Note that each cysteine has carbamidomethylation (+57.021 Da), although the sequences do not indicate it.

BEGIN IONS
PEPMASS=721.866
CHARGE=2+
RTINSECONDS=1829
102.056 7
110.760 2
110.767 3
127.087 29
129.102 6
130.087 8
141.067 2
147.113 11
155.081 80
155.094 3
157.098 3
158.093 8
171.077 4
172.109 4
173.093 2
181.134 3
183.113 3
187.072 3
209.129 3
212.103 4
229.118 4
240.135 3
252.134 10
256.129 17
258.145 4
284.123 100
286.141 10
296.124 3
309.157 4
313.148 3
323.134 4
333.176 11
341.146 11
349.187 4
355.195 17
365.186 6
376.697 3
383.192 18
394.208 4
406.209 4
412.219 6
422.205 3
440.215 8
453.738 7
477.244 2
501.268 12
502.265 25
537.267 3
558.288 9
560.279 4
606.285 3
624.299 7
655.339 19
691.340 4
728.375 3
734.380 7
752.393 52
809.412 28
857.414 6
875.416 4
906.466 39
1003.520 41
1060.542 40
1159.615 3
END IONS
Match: PGEVGPPGPPGPAGEK
Estimated probability: 0.99
Other possibilities: -
Mods: none; Formula: C64H99N17O21; Calculated mass: 1441.7201 Da; Explained intensity: 87%; Protein: Collagen alpha-1(I) chain (COL1A1, P02452); Residues: 919-934; Observed mass: 1441.717 Da; Residues the ladder does not order: P1-G2, P12-A13, G14-E15
Fragment matches: immonium E = 102.06; a2 = 127.09; y1-H2O = 129.10; y1-NH3 = 130.09; y1 = 147.11; b2 = 155.08; int(VG) = 157.10; int(GE) = 187.07; int(EV) = 229.12; int(GPP) = 252.13; a3 = 256.13; y2-H2O = 258.15; b3 = 284.12; int(GEV) = 286.14; int(GPPG) = 309.16; y3 = 333.18; int(PPGP) = 349.19; a4 = 355.20; b4-H2O = 365.19; y8++ = 376.70; b4 = 383.19; int(PGPPG) = 406.21; a5 = 412.22; b5-H2O = 422.21; b5 = 440.22; y10++ = 453.74; int(PPGPAG) = 477.24; y5 = 501.27; y11++ = 502.27; b6 = 537.27; y6 = 558.29; y7 = 655.34; b8 = 691.34; y8-H2O = 734.38; y8 = 752.39; y9 = 809.41; y10 = 906.47; y11 = 1003.52; y12 = 1060.54; y13 = 1159.62

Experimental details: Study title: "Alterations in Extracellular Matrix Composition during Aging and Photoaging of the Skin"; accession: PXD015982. This sample is of Homo sapiens origin. Conditions of this sample: material: skin, forearm (sun-exposed). Digest: trypsin. Spectrometer: LTQ Orbitrap Velos.